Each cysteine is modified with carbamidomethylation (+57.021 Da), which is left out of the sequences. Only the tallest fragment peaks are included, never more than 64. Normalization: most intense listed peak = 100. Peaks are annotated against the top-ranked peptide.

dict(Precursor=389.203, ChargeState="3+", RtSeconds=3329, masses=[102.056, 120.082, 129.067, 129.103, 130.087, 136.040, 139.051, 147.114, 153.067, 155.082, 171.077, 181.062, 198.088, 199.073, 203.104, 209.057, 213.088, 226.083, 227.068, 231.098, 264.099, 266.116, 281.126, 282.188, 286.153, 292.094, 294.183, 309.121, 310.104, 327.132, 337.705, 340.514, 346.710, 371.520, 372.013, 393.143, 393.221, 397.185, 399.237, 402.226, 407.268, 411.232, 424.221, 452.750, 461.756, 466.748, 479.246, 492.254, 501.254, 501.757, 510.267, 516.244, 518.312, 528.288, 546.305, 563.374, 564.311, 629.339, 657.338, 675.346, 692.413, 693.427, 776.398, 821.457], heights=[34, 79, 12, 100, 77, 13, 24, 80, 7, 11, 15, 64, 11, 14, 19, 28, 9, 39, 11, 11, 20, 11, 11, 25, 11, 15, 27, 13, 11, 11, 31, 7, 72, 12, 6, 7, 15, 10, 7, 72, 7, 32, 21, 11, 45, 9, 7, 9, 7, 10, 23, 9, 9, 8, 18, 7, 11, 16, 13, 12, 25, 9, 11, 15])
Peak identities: {"y1": 147.114, "y2": 294.183, "y3": 407.268, "y4": 563.374, "y4++": 282.188, "y5": 692.413, "y5++": 346.710, "y6": 821.457, "y6++": 411.232, "y7++": 461.756, "y1-H2O": 129.103, "y1-NH3": 130.087, "y5-H2O++": 337.705, "y6-H2O++": 402.226, "y7-H2O++": 452.750, "y8-NH3++": 510.267, "b2-H2O": 226.083, "b2-NH3": 227.068, "b3-H2O": 327.132, "a1": 102.056, "int. TE-CO": 203.104, "int. TE-H2O": 213.088, "int. TE": 231.098, "int. ER": 286.153, "int. ERL": 399.237, "int. TEER": 516.244, "int. ERLF": 546.305, "imm. F": 120.082}
Shortlist:
1. ENTEERLFK 99%
Molecular formula: C50H80N14O18
Bonds covered: 7 of 8
Protein match: Serpin B6 (SERPINB6, P35237)
Residues: 180-188

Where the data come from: Species sampled: Homo sapiens. Sample conditions: material: colorectal tissue, microdissected cells (FFPE); clinical group: adenoma. Digestion enzyme: trypsin. Fragment ions were generated by HCD.